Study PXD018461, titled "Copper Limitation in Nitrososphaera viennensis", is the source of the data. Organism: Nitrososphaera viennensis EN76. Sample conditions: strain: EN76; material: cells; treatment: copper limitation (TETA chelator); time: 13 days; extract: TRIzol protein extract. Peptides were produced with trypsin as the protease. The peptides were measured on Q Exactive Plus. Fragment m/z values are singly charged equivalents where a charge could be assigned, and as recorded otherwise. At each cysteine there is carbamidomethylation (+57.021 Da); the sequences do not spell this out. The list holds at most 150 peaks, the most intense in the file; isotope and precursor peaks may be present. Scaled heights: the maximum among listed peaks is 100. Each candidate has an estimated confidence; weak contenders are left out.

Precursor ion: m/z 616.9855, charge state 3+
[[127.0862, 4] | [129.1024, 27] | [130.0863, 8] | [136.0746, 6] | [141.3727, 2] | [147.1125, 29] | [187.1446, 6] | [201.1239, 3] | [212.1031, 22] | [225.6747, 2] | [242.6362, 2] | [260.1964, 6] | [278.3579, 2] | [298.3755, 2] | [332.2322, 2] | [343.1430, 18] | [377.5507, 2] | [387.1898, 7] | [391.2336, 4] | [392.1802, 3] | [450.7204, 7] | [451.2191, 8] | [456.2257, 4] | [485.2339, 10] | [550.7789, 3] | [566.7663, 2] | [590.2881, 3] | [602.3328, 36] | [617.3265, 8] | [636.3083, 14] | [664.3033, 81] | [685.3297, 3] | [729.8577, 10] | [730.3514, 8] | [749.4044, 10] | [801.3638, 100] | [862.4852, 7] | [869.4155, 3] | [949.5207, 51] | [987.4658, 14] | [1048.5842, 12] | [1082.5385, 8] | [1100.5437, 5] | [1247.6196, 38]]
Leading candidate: RTGYGEHVSIFPNMLK [secure, 99%]
Theoretical neutral mass: 1847.9352 Da
Error: -0.3 ppm
Cleavages seen: 9 of 15
Source protein: Uncharacterized protein (NVIE_006830, A0A060HH54)
Organism: Nitrososphaera viennensis
Measured neutral mass: 1847.935 Da
Stretches of unproven order: R1-E6, P12-N13
Matched peaks: 147.1125: y(1); 260.1964: y(2); 391.2336: y(3); 602.3328: y(5); 749.4044: y(6); 862.4852: y(7); 949.5207: y(8); 1048.5842: y(9); 664.3033: b(6); 801.3638: b(7); 450.7204: b(8)²⁺; 987.4658: b(9); 1100.5437: b(10); 550.7789: b(10)²⁺; 1247.6196: b(11); 729.8577: b(13)²⁺; 129.1024: y(1)-H2O; 130.0863: y(1)-NH3; 392.1802: b(7)-H2O²⁺; 485.2339: b(9)-H2O²⁺; 1082.5385: b(10)-H2O; 636.3083: a(6); 201.1239: int(SI); 212.1031: int(PN); 343.1430: int(PNM); 456.2257: int(PNML); 136.0746: imm. Y; 451.2191: b(8)²⁺ 13C